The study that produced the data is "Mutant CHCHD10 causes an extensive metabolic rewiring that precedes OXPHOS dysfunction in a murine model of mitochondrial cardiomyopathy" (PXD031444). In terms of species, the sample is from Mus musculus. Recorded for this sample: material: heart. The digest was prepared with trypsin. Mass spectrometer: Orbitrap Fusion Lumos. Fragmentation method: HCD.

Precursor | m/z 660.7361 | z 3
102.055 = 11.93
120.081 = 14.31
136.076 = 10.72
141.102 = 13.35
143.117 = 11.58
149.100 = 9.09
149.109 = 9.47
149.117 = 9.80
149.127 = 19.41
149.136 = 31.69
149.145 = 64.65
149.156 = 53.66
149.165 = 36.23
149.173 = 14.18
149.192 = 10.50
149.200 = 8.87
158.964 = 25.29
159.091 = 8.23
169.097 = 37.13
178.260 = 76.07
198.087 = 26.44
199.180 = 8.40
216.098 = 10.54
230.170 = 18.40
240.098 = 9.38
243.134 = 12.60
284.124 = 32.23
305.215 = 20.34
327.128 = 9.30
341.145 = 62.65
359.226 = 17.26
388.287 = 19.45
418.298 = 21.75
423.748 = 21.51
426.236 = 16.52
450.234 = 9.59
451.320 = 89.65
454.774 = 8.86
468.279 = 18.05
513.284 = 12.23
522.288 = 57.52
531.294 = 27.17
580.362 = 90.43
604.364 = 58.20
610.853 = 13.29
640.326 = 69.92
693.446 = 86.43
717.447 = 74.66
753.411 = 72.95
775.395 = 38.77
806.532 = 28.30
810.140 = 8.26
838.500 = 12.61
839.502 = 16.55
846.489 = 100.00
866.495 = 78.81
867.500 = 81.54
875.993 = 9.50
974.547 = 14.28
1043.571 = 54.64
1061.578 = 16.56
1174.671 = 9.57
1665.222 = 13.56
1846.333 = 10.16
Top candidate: [TMTpro]-IGELEQSLLLEK[TMTpro] (almost certain, 99%)
Mods: a TMTpro tag on the N-terminus and a TMTpro tag on K12
Molecular formula: C77[13C]14H156N16[15N]4O27
Calculated monoisotopic mass: 1979.1800 Da
Bonds covered: 10 of 11
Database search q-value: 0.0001
Measured neutral mass: 1979.186 Da
Order not fixed by the main ion series: G2-E3
Explained peaks:
  451.320 y1+
  580.362 y2+
  693.446 y3+
  806.532 y4+
  418.298 b1+
  604.364 b3+
  717.447 b4+
  846.489 b5+
  974.547 b6+
  1061.578 b7+
  1174.671 b8+
  1043.571 b7-H2O+
  102.055 imm E
  305.215 whole tag